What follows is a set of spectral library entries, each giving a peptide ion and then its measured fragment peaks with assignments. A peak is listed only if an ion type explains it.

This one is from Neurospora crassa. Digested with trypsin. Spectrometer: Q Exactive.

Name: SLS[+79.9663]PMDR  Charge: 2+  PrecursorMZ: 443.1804
- 112.088: 57 "R-17 immonium"
- 158.093: 63 "y1-17"
- 173.129: 632 "a2"
- 175.119: 405 "y1"
- 183.113: 999 "b2-18"
- 201.123: 143 "b2"
- 259.624: 116 "y4^2+"
- 270.146: 66 "b3-98"
- 290.146: 65 "y2"
- 294.137: 55 "y5-98^2+"
- 421.187: 102 "y3"
- 518.240: 333 "y4"
- 587.262: 255 "y5-98"
Conf.: confident

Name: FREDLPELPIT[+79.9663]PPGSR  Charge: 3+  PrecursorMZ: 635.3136
- 102.056: 94 "E immonium"
- 120.081: 464 "F immonium"
- 175.119: 467 "y1"
- 298.661: 102 "y6-98^2+"
- 326.172: 99 "internal-DLP"
- 355.203: 110 "y7-98^2+"
- 392.157: 134 "internal-PIT[+79.9663]"
- 403.730: 246 "y8-98^2+"
- 416.228: 185 "y4"
- 452.718: 188 "y8^2+"
- 513.279: 999 "y5"
- 548.248: 350 "b4"
- 596.317: 291 "y6-98"
- 661.333: 305 "b5"
- 709.399: 139 "y7-98"
- 806.457: 340 "y8-98"
- 859.432: 214 "a7"
- 887.428: 753 "b7"
- 972.520: 159 "a8"
- 1000.508: 194 "b8"
Conf.: confident